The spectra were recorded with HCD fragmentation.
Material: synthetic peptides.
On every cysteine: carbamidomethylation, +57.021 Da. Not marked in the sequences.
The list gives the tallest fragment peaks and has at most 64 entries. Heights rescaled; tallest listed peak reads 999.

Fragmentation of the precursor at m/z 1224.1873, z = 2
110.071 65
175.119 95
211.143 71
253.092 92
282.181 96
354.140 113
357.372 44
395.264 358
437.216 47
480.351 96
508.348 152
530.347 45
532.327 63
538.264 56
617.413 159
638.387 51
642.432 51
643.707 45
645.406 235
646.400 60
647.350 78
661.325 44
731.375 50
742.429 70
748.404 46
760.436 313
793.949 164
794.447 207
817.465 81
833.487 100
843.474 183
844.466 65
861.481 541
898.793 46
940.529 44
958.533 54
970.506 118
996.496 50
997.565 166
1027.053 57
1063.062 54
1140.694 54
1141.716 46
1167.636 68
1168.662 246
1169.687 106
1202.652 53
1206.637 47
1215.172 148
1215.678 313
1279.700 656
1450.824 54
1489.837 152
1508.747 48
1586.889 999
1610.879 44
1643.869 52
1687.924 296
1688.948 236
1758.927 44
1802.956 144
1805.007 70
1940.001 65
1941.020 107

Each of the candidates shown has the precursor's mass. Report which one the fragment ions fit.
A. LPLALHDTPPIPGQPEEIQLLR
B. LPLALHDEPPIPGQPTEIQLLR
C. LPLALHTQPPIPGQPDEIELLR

Selected: A, LPLALHDTPPIPGQPEEIQLLR. Matched b and y ions per candidate: 22 for A, 14 for B and 10 for C.

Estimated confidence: 0.98
What each peak is: 175.119 -> y(1), 642.432 -> y(5), 997.565 -> y(8), 1279.700 -> y(11), 1489.837 -> y(13), 1586.889 -> y(14), 793.949 -> y(14)++, 1687.924 -> y(15), 844.466 -> y(15)++, 1802.956 -> y(16), 1940.001 -> y(17), 970.506 -> y(17)++, 1027.053 -> y(18)++, 1167.636 -> y(21)++, 211.143 -> b(2), 395.264 -> b(4), 508.348 -> b(5), 645.406 -> b(6), 760.436 -> b(7), 861.481 -> b(8), 958.533 -> b(9), 1168.662 -> b(11), 742.429 -> b(7)-H2O, 843.474 -> b(8)-H2O, 940.529 -> b(9)-H2O, 480.351 -> a(5), 617.413 -> a(6), 833.487 -> a(8), 1215.172 -> precursor-H2O++, 1215.678 -> precursor-NH3++, 253.092 -> HD internal, 282.181 -> PLA internal, 354.140 -> HDT internal, 437.216 -> ALHD internal, 532.327 -> PLALH internal, 647.350 -> PLALHD internal, 110.071 -> imm(H), 794.447 -> y(14)++ 13C, 1941.020 -> y(17) 13C